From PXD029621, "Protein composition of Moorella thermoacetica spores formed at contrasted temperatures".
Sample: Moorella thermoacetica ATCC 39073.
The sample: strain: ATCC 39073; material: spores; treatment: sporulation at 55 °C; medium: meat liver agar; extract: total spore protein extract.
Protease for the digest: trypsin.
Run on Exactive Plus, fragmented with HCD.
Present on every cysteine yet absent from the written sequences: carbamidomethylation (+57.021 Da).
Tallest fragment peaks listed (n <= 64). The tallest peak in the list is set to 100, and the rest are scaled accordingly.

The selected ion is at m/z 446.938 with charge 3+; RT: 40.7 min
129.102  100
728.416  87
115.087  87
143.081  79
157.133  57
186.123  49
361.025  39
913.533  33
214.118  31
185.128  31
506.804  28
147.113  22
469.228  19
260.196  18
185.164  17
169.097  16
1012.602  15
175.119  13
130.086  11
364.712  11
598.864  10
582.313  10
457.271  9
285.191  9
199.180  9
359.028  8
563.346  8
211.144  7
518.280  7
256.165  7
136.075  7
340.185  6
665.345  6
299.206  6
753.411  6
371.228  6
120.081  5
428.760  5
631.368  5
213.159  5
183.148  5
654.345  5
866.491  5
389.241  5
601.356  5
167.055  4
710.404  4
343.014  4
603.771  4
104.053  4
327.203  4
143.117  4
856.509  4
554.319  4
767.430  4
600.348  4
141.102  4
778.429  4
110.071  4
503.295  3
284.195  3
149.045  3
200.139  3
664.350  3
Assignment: AAAIVGKPLEELK
Estimated confidence: 0.50
Runners-up: AAALVGKPLEELK, probability 0.50
These differ only by I and L, which have the same mass.
Peak assignments for the first candidate: 129.10 = y1-H2O; 728.42 = y6; 115.09 = a2; 143.08 = b2; 157.13 = int AI-CO; 186.12 = a3; 913.53 = y8; 214.12 = b3; 185.13 = int AI; 506.80 = y9++; 147.11 = y1; 469.23 = int PLEE; 260.20 = y2; 185.16 = int IV-CO; 1012.60 = y9; 130.09 = y1-NH3; 364.71 = y6++; 598.86 = y11++; 582.31 = int PLEEL; 457.27 = y8++; 285.19 = int VGK; 563.35 = y10++; 211.14 = int PL; 518.28 = y4; 256.17 = int AAI; 340.19 = int PLE; 299.21 = a4; 371.23 = y3-H2O; 428.76 = y7++; 631.37 = y5; 213.16 = int IV; 183.15 = int PL-CO; 389.24 = y3; 710.40 = y6-H2O; 327.20 = b4; 856.51 = y7; 284.20 = int AIV